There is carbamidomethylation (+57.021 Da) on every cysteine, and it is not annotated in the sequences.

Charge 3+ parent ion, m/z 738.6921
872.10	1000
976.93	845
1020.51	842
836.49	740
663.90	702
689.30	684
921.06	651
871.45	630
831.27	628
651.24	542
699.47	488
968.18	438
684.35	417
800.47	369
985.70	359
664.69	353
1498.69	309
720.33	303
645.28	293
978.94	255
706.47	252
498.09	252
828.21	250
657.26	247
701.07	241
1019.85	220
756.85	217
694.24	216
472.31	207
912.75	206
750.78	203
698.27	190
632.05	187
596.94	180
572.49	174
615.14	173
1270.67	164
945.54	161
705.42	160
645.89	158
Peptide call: FPQ[Deamidated]VAATGDGPDIIFWAHDR 65%; else other 35%
Observed mass: 2213.054 Da
Fragment annotation:
b19(2+): 1020.51
y11(2+): 663.90
y17(2+): 921.06
y16(2+): 871.45
y6: 831.27
y5: 684.35
y14(2+): 800.47
y18(2+): 985.70
y13: 1498.69
y4: 498.09
y18(3+): 657.26
b15-H2O(2+): 756.85
b7-H2O: 698.27
b6: 615.14
b13: 1270.67
b10: 945.54

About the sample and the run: The sample analysed here came from Mus musculus. Experimental condition: run type: fraction series; material: testis; extract: phosphopeptides, SCX-IMAC enrichment; fraction: 1. Proteolysis: trypsin. How were the spectra acquired? On LTQ Orbitrap, using CID. Fragments were measured at unit resolution, so match them within 0.5 m/z.